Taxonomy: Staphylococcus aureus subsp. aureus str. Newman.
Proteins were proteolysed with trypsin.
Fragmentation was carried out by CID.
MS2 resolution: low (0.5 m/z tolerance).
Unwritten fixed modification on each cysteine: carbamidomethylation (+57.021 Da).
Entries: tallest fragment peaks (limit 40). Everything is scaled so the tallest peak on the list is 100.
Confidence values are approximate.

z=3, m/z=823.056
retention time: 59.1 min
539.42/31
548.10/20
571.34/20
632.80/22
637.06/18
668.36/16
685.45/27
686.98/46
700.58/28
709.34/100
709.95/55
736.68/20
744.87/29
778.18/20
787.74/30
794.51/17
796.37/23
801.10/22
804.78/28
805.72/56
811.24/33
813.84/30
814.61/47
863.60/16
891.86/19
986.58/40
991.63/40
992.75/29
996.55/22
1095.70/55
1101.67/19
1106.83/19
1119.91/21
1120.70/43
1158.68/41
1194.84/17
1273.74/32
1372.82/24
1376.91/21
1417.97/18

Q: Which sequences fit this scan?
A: {"VEVTK(+8)DNTTVVDGDGDENSIDAR(+10)": "secure"}

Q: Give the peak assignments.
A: y5 = 571.34; y6 = 685.45; y13^2+ = 686.98; y14^2+ = 736.68; y15-H2O^2+ = 778.18; b7 = 794.51; y7 = 814.61; b17^2+ = 891.86; y9 = 986.58; b9 = 996.55; b10 = 1095.70; y10 = 1101.67; b21^2+ = 1106.83; y11 = 1158.68; b11 = 1194.84; y12 = 1273.74; y13 = 1372.82

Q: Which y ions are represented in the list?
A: y5, y6, y7, y9, y10, y11, y12, y13 and y14.

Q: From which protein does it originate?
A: Chaperonin GroEL (groEL, A6QIM7), residues 321 to 343.